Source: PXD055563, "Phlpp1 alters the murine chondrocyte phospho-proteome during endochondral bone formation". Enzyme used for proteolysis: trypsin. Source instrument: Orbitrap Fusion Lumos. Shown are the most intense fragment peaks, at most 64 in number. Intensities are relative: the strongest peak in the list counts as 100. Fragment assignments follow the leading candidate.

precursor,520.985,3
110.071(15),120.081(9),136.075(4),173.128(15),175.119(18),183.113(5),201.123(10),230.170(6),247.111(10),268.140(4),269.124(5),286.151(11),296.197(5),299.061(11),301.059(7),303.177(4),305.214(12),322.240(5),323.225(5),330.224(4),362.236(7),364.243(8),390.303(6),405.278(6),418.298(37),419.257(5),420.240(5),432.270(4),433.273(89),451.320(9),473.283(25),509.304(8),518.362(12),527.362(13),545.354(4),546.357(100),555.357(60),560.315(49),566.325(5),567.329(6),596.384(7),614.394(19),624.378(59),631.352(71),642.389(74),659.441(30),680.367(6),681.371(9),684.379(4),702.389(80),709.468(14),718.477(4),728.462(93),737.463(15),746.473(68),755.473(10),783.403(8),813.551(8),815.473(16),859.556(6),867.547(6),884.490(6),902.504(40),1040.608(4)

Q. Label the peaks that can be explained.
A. 175.12 is y1, 303.18 is y2, 473.28 is y4, 560.32 is y5, 631.35 is y6, 702.39 is y7, 815.47 is y8, 902.50 is y9, 433.27 is b1, 546.36 is b2, 659.44 is b3, 746.47 is b4, 859.56 is b5, 286.15 is y2-NH3, 684.38 is y7-H2O, 884.49 is y9-H2O, 728.46 is b4-H2O, 405.28 is a1, 518.36 is a2, 718.48 is a4, 173.13 is internal LS-CO, 183.11 is internal LS-H2O, 201.12 is internal LS, 305.21 is whole tag

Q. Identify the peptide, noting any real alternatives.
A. (+304.21)-QLLSLAASGLQR - confident, 99%